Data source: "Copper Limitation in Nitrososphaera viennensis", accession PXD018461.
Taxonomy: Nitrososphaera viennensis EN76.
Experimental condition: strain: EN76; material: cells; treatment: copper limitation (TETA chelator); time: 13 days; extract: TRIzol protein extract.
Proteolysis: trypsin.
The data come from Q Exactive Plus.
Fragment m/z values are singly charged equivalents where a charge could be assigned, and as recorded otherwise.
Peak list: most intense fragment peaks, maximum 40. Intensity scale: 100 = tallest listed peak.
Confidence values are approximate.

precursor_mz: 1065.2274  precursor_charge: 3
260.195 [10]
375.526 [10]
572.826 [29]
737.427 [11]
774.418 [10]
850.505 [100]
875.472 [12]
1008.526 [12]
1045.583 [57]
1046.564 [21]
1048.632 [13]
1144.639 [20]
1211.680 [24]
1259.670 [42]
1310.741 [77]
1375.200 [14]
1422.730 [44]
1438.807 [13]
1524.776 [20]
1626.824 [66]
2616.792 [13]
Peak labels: 260.195 [y2 +IK], 774.418 [y6], 875.472 [y7 +T], 1045.583 [y9 +GI], 1144.639 [y10 +V], 572.826 [y10(2+)], 1259.670 [y11 +D], 1422.730 [y12 +Y], 1626.824 [y14 +GF], 737.427 [b6], 850.505 [b7 +I], 1211.680 [b10 +PTY], 1310.741 [b11 +V], 1438.807 [b12 +Q]
Sequences that fit: {"ILRPQEIPTYVQEGFYDVGITGRDWIK": "near certain"}
Molecular formula: C148H225N37O42
Mass error: -0.1 ppm
Intensity explained: 83%
Bonds covered: 13 of 26
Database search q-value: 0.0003
Source protein: ATP phosphoribosyltransferase (hisG, A0A060HMB2)
Taxon: Nitrososphaera viennensis
Order not shown by the fragments: I1-E6, P8-Y10, G14-F15, G19-I20, G22-W25, I26-K27